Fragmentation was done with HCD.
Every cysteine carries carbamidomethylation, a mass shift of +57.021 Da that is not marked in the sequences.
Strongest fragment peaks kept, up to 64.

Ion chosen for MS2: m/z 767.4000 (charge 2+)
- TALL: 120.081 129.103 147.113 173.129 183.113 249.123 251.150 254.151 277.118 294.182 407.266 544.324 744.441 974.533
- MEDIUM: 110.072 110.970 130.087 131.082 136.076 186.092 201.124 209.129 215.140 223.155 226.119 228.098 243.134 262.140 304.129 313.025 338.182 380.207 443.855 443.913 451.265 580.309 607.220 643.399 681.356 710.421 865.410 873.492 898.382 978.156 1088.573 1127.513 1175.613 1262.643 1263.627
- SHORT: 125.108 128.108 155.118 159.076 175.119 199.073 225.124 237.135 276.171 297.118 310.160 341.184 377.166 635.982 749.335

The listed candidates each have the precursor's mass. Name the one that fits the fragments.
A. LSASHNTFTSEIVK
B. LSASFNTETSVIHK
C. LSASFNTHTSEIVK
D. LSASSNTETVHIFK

D: LSASSNTETVHIFK. Ion types: b and y; matched: 4 for A, 4 for B, 4 for C and 12 for D.

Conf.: secure, 99%
Interpreted peaks:
H immonium	110.072
F immonium	120.081
y1-H2O	129.103
y1-NH3	130.087
internal SA-CO	131.082
y1	147.113
internal SA	159.076
a2	173.129
b2-H2O	183.113
b2	201.124
internal HI-CO	223.155
internal VH	237.135
internal HI	251.150
b3-H2O	254.151
y2-H2O	276.171
y2	294.182
internal TVH	338.182
b4-H2O	341.184
y3	407.266
internal TVHI	451.265
y4	544.324
y5	643.399
y6	744.441
y7	873.492
y8	974.533
y9	1088.573
y10	1175.613
y11	1262.643